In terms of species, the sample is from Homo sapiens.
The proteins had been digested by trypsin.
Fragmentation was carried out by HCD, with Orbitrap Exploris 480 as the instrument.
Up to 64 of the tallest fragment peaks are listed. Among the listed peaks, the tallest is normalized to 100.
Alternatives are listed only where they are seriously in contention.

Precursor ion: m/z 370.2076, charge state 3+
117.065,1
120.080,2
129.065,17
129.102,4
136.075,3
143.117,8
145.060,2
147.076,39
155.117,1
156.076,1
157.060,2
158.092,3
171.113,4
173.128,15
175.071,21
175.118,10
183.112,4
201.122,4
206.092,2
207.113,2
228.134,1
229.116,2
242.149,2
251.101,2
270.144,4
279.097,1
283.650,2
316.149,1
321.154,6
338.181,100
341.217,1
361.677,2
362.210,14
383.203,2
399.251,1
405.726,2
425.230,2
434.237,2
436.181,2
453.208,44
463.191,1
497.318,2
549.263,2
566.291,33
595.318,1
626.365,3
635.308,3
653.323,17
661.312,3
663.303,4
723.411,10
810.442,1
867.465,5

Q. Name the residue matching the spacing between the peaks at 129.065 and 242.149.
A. A difference of 113.084 is observed; it matches leucine or isoleucine (L/I), residue mass 113.084.

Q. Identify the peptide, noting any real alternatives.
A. AGLGSPERPPK - 99%

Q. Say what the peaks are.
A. b2 129.07, y6++ 362.21, y6 723.41, y8 867.47, y1-H2O 129.10, y3++ 171.11, y5 626.37, y8++ 434.24, y7++ 405.73, y8-H2O++ 425.23, b3 242.15, y4 497.32, y3 341.22, y7 810.44